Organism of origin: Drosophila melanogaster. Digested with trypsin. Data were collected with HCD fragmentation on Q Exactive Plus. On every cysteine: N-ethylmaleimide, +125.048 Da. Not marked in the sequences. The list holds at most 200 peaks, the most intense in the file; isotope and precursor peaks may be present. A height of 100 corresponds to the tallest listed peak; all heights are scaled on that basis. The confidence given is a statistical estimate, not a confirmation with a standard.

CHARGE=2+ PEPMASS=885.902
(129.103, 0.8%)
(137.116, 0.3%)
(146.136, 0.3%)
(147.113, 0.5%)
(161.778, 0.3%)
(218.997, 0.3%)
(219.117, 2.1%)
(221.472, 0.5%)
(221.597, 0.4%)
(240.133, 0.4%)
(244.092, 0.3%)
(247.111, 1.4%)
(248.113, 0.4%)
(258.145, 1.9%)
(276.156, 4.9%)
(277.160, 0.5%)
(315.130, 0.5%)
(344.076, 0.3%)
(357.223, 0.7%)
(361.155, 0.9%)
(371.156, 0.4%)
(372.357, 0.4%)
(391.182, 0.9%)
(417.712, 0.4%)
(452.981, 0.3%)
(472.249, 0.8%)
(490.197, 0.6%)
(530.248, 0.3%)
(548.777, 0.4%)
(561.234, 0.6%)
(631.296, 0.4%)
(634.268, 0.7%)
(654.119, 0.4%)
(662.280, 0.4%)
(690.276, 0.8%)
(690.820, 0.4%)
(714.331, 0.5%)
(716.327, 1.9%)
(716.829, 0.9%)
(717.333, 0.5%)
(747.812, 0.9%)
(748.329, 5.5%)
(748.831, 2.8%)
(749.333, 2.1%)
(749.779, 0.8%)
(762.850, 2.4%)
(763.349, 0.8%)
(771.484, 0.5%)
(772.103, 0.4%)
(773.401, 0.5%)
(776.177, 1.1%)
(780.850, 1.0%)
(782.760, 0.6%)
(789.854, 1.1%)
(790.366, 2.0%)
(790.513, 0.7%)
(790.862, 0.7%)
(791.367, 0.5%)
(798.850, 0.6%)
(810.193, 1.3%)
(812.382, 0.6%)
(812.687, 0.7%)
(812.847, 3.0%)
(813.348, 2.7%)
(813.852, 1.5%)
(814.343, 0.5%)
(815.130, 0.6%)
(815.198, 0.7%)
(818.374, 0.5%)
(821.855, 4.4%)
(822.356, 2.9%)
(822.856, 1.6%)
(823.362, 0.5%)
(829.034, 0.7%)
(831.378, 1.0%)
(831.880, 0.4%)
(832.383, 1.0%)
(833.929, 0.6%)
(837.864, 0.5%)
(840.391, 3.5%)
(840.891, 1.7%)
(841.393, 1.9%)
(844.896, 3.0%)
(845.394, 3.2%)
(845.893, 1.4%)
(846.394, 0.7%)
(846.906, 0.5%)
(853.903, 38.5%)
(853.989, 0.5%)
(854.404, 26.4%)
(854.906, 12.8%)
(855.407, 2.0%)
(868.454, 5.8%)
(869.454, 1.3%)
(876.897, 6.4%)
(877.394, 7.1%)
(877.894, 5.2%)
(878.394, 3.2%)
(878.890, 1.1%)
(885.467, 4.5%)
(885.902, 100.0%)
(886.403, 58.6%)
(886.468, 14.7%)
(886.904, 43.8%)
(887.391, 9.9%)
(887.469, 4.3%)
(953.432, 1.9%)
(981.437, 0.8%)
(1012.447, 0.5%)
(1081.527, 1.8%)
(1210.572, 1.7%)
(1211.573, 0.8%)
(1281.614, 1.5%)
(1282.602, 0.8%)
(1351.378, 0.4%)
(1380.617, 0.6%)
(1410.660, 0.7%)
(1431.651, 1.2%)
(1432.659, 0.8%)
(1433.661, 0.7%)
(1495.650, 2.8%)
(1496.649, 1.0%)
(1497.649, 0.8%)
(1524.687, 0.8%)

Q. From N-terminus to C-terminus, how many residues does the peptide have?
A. 14 amino acid residues.

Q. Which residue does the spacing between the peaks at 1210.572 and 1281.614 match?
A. The difference is 71.042, which corresponds to alanine (A), residue mass 71.037.

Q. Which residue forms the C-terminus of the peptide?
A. Lysine, symbol K.

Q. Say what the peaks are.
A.
147.113,y(1)
276.156,y(2)
391.182,y(3)
634.268,y(5)
790.366,y(6)
953.432,y(7)
1081.527,y(8)
1210.572,y(9)
1281.614,y(10)
1410.660,y(11)
1524.687,y(12)
762.850,y(12)++
812.382,y(13)++
247.111,b(2)
361.155,b(3)
490.197,b(4)
561.234,b(5)
690.276,b(6)
818.374,b(7)
981.437,b(8)
1380.617,b(11)
690.820,b(11)++
1495.650,b(12)
748.329,b(12)++
812.847,b(13)++
129.103,y(1)-H2O
258.145,y(2)-H2O
1431.651,b(12)-CH4SO
219.117,a(2)
662.280,a(6)
853.903,precursor-CH4SO++
876.897,precursor-H2O++
885.902,precursor++
315.130,NEA internal
248.113,b(2) M+1
277.160,y(2) M+1
748.831,b(12)++ M+1
749.333,b(12)++ M+2
763.349,y(12)++ M+1
791.367,y(6) M+1
813.348,b(13)++ M+1
813.852,b(13)++ M+2
854.404,precursor-CH4SO++ M+1
854.906,precursor-CH4SO++ M+2
855.407,precursor-CH4SO++ M+3
877.394,precursor-H2O++ M+1
877.894,precursor-H2O++ M+2
878.394,precursor-H2O++ M+3
886.403,precursor++ M+1
886.904,precursor++ M+2
1211.573,y(9) M+1
1432.659,b(12)-CH4SO M+1
1433.661,b(12)-CH4SO M+2
1496.649,b(12) M+1
1497.649,b(12) M+2

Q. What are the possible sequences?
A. M(ox)VNEAEKYRNEDEK
How sure: 99%

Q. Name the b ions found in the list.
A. b2, b3, b4, b5, b6, b7, b8, b11, b12 and b13.